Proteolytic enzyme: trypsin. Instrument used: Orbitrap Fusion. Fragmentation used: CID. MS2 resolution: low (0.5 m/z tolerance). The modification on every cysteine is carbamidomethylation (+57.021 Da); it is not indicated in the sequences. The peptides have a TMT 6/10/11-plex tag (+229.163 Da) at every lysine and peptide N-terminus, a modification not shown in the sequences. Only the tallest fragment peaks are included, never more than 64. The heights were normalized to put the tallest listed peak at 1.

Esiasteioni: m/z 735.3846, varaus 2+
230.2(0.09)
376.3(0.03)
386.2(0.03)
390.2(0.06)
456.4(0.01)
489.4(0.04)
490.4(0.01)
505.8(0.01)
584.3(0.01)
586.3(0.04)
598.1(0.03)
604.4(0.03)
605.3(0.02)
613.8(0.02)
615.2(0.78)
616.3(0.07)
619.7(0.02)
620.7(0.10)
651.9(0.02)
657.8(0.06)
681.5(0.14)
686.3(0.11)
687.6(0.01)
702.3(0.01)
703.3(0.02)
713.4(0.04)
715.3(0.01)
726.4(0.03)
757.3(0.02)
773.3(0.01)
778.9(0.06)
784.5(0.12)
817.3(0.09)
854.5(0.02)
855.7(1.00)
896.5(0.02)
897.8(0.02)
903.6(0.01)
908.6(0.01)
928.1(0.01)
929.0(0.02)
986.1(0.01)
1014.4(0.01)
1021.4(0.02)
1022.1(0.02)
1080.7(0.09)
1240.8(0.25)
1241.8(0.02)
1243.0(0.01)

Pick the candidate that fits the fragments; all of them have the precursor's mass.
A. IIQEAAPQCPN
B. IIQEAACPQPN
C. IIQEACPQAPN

Candidate A.

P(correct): 99%
Fragment annotation: 230.2 = y2 | 390.2 = y3 | 615.2 = y5 | 686.3 = y6 | 713.4 = b4 | 784.5 = b5 | 855.7 = b6 | 1080.7 = b8 | 1240.8 = b9 | 598.1 = y5-NH3 | 726.4 = p-H2O++ | 616.3 = y5 isotope | 1241.8 = b9 isotope